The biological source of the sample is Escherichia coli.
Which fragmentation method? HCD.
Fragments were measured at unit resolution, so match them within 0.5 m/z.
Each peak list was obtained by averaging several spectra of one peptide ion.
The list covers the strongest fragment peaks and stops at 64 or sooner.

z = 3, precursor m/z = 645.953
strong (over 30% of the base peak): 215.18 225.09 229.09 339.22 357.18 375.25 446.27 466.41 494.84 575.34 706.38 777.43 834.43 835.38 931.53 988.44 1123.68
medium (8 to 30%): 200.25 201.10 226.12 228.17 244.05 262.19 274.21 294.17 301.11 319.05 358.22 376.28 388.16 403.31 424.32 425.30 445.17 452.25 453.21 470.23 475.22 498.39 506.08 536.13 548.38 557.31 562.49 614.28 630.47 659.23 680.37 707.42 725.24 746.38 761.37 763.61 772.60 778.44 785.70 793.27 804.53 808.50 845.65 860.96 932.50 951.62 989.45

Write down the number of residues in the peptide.
Length: 18 residues.

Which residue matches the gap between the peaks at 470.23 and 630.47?
The spacing comes out at 160.24. That corresponds to cysteine (C) with carbamidomethylation, residue mass 160.03.

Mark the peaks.
466.41 = y(9)++, 375.25 = y(3), 931.53 = y(9), 834.43 = y(8), 706.38 = y(6), 357.18 = b(3), 339.22 = b(3)-H2O, 446.27 = y(4), 988.44 = y(10), 777.43 = y(7), 215.18 = a(2), 575.34 = y(5), 835.38 = y(8) M+1, 494.84 = y(10)++, 557.31 = y(5)-H2O, 452.25 = b(4)-H2O, 932.50 = y(9) M+1, 989.45 = y(10) M+1, 707.42 = y(6) M+1, 376.28 = y(3) M+1, 630.47 = b(5), 772.60 = b(15)-H2O++, 778.44 = y(7) M+1, 470.23 = b(4)

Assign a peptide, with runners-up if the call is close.
1. ELNIC[Carbamidomethyl]TGC[Carbamidomethyl]GPGAMEAPMK, 99%

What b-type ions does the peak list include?
b3, b4 and b5.

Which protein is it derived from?
Pyrimidine/purine nucleotide 5'-monophosphate nucleosidase (ppnN, P0ADR8), residues 178 to 195.